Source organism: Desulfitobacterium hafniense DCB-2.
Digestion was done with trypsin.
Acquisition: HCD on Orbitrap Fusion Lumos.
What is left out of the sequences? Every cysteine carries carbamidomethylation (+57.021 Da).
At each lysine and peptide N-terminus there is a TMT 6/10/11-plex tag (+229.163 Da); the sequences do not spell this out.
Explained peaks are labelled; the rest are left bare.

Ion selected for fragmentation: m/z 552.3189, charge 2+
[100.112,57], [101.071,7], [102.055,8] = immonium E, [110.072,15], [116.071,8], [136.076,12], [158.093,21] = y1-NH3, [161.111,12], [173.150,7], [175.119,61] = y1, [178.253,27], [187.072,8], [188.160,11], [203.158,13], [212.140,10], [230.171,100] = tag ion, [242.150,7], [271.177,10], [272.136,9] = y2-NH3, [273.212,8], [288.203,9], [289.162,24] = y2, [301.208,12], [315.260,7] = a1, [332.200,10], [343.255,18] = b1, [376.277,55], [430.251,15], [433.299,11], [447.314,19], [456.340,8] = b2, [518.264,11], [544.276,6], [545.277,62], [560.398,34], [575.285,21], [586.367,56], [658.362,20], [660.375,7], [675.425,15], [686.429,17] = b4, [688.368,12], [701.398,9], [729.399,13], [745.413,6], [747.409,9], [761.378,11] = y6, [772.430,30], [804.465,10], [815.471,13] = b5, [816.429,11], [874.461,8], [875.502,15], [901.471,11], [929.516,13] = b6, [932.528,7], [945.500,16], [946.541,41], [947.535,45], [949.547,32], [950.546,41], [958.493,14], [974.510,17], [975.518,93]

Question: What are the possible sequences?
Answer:
  LITEENR, 98%

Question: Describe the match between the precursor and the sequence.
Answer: Calc. m/z 552.3165, error +4.3 ppm.

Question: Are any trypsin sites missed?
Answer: None present.

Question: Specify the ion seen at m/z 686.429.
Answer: m/z 686.429 is labelled b4, which refers to the first 4 residues (LITE), charge 1+.